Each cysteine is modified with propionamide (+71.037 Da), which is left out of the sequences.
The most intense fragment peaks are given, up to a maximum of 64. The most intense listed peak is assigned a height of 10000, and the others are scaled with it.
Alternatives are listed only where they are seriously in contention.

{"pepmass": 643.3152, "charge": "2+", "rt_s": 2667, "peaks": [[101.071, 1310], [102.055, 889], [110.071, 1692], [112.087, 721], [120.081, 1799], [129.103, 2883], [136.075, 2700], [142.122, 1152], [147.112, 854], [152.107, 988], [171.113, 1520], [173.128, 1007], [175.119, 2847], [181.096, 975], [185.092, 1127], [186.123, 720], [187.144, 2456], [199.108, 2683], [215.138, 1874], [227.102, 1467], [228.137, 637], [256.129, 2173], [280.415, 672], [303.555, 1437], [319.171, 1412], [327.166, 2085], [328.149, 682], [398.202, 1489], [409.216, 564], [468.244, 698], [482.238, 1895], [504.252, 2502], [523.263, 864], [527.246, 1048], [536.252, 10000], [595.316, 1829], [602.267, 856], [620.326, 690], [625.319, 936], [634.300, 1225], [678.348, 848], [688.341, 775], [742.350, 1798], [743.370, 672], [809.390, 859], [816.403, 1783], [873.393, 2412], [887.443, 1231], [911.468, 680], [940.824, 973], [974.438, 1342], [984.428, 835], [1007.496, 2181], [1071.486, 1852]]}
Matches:
1) LTPTMM(ox)LYSGR (strong, 95%)
Modified residues: oxidation on M6
Elemental formula: C55H92N14O17S2
Error: -3.7 ppm
Bonds covered: 8 of 10
Source protein: Branched-chain alpha-ketoacid dehydrogenase kinase (BCKDK, Q2KJG8)
Protein's organism: Bos taurus
Residues whose order the peaks leave open: L1-T2, S9-G10
Annotation: 175.12 (y1), 319.17 (y3), 482.24 (y4), 595.32 (y5), 742.35 (y6), 873.39 (y7), 974.44 (y8), 1071.49 (y9), 536.25 (y9++), 215.14 (b2), 809.39 (y7-CH4SO), 1007.50 (y9-CH4SO), 504.25 (y9-CH4SO++), 527.25 (y9-H2O++), 187.14 (a2), 634.30 (p-H2O++), 171.11 (internal TP-CO), 181.10 (internal TP-H2O), 199.11 (internal TP), 112.09 (imm. R-NH3), 136.08 (imm. Y)

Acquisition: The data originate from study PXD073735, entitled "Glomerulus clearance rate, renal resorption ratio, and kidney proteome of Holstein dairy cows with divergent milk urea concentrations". The sample was taken from Bos taurus. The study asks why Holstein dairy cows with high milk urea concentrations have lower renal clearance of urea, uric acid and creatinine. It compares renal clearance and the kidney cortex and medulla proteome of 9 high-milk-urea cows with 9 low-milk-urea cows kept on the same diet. Conditions of this sample: strain: German Holstein; material: kidney cortex and medulla; medium: total mixed ration, 15% crude protein. Peptides were generated by digestion with trypsin. Analysis was carried out on Q Exactive HF.